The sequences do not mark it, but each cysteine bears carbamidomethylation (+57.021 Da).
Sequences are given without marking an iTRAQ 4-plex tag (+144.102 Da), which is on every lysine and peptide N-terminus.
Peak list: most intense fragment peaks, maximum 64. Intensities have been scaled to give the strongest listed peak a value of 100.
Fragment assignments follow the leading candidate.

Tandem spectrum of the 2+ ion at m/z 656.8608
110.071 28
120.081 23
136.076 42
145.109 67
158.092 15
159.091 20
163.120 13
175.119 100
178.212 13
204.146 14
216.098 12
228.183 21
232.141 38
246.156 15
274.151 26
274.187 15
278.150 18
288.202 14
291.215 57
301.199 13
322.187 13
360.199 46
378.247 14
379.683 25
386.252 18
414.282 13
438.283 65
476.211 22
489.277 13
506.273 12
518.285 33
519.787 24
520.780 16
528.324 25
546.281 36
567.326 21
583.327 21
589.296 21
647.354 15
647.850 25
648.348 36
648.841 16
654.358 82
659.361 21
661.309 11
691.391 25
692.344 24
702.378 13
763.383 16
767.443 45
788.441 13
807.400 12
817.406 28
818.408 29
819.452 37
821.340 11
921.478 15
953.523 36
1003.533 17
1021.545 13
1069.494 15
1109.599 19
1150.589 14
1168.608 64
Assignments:
438.283  y2
567.326  y3
654.358  y4
767.443  y5
953.523  y6
232.141  b1
360.199  b2
546.281  b3
659.361  b4
204.146  a1
518.285  a3
647.850  prec-18(2+)
648.348  prec-17(2+)
489.277  int. SEK
120.081  F immonium
159.091  W immonium
145.109  whole tag
Likeliest peptide: SQWLSEKF (very strong)
Formula: C56[13C]6H93N13[15N]2O16
Monoisotopic mass: 1311.7067 Da
Precursor error: +0.3 ppm
Cleavages seen: 6 of 7
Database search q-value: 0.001
Measured neutral mass: 1311.707 Da
Termini: one end was not made by the enzyme
Residues the ladder does not order: K7-F8

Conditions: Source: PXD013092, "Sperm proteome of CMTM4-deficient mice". Species: Mus musculus. Sample conditions: material: sperm; itraq mix: Cmtm4 knockout and wild type. Peptides were generated by digestion with trypsin. The instrument used was Q Exactive.